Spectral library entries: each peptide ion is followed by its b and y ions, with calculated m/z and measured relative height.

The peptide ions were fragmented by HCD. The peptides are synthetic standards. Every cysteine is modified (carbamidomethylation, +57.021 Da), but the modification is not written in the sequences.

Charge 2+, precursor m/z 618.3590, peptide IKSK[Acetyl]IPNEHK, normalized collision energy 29
147.1128 <13> = y1
242.1863 <30> = b2
284.1717 <14> = y2
329.2183 <7> = b3
413.2143 <2> = y3
497.7694 <9> = y8^2
499.3239 <12> = b4
545.3062 <9> = b9^2
561.8170 <50> = y9^2
612.4079 <23> = b5
624.3100 <75> = y5
737.3940 <20> = y6
907.4996 <14> = y7
952.5462 <10> = b8
994.5316 <100> = y8
1089.6051 <3> = b9
1122.6266 <3> = y9

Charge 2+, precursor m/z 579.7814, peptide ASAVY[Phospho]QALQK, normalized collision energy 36
147.1128 <100> = y1
159.0764 <19> = b2
230.1135 <12> = b3
275.1714 <29> = y2
329.1819 <2> = b4
388.2554 <20> = y3
459.2926 <20> = y4
465.2282 <22> = y7^2
572.2116 <2> = b5
587.3511 <16> = y5
830.3808 <75> = y6
929.4492 <25> = y7
1000.4863 <11> = y8

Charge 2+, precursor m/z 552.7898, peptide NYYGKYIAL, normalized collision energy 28
132.1019 <50> = y1
203.1390 <43> = y2
278.1135 <42> = b2
414.2367 <5> = y7^2
441.1768 <29> = b3
498.1983 <4> = b4
607.3813 <7> = y5
664.4028 <53> = y6
789.3566 <27> = b6
827.4662 <100> = y7
902.4407 <26> = b7
973.4778 <16> = b8

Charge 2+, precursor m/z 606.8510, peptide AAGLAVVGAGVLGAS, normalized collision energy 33
106.0499 <52> = y1
143.0815 <25> = b2
177.0870 <51> = y2
200.1030 <45> = b3
234.1084 <25> = y3
313.1870 <69> = b4
347.1925 <39> = y4
384.2242 <100> = b5
483.2926 <95> = b6
503.2824 <6> = y6
582.3610 <30> = b7
631.3409 <16> = y8
639.3824 <24> = b8
710.4196 <13> = b9
730.4094 <25> = y9
767.4410 <79> = b10
866.5094 <63> = b11
1036.6150 <9> = b13

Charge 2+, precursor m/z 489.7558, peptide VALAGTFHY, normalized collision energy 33
171.1128 <84> = b2
182.0812 <8> = y1
284.1969 <24> = b3
319.1401 <95> = y2
355.2340 <3> = b4
404.7030 <3> = y7^2
466.2085 <20> = y3
567.2562 <7> = y4
624.2776 <67> = y5
695.3148 <100> = y6
808.3988 <57> = y7
879.4359 <37> = y8